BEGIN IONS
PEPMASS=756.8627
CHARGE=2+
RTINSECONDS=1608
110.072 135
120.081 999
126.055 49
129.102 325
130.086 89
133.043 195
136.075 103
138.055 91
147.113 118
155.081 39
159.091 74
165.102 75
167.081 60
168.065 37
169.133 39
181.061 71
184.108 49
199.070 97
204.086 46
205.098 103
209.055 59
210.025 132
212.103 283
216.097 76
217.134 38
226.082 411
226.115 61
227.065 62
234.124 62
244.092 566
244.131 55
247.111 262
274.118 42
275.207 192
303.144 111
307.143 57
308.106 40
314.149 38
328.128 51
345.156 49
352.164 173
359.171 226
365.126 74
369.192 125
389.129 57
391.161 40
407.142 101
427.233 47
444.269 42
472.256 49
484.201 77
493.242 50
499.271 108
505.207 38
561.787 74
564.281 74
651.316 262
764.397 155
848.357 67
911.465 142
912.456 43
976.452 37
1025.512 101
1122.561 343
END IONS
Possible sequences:
- ENFPNFLSACDKK (confident)
Modified residues: none
Formula: C67H101N17O21S
Monoisotopic mass: 1511.7079 Da
Explained intensity: 60%
Backbone bonds with an ion: 10 of 12
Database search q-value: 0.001
Stretches of unproven order: E1-N2, C10-D11
Identified fragments:
y1: 147.113
y2: 275.207
y4: 493.242
y5: 564.281
y6: 651.316
y7: 764.397
y8: 911.465
y9: 1025.512
y10: 1122.561
y10++: 561.787
b2: 244.092
b3: 391.161
y1-H2O: 129.102
y1-NH3: 130.086
b2-H2O: 226.082
b2-NH3: 227.065
a2: 216.097
internal PN-CO: 184.108
internal PN: 212.103
internal DK: 244.131
internal NFP: 359.171
internal PNFL: 472.256
imm. F: 120.081

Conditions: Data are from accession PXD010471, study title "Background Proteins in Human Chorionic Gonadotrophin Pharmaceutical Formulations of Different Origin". The sample analysed here came from Homo sapiens. Proteolysis was carried out with trypsin. Spectra were recorded on Q Exactive using HCD fragmentation.